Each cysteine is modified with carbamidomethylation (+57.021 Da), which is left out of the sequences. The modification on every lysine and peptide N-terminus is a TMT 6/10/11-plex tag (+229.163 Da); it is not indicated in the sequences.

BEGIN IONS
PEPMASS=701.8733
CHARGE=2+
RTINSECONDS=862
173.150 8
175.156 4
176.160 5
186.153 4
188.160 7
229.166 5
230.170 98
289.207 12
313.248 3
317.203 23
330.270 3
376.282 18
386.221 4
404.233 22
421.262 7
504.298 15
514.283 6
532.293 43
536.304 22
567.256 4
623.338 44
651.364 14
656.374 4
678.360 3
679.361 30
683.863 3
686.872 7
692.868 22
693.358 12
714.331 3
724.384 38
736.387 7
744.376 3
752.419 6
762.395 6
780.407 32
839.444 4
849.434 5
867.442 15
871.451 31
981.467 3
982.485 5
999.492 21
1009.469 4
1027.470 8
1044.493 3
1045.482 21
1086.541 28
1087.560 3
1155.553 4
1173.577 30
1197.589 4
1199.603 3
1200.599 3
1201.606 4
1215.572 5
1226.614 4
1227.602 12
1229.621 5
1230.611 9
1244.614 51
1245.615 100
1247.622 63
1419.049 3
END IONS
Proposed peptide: SSQFTSCK
Conf.: 99%
Mods: only the fixed ones
Formula: C54[13C]8H101N13[15N]2O19S
Mass error: -0.5 ppm
Protein's organism: Homo sapiens
Residues the ladder does not order: none
Annotation:
230.170  intact tag
289.207  a1
317.203  b1
386.221  b2-H2O
404.233  b2
504.298  a3
514.283  b3-H2O
532.293  b3
536.304  y2
623.338  y3
651.364  a4
679.361  b4
692.868  precursor-H2O^2
693.358  precursor-NH3^2
724.384  y4
762.395  b5-H2O
780.407  b5
839.444  a6
849.434  b6-H2O
867.442  b6
871.451  y5
982.485  y6-NH3
1009.469  b7-H2O
1027.470  b7
1086.541  y7

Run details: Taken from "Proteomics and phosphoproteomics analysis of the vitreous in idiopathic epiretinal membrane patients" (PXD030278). Sampled organism(s): Homo sapiens. Recorded for this sample: material: vitreous humor. Proteins were cut into peptides with trypsin. Instrument: Orbitrap Exploris 480; fragmentation: HCD.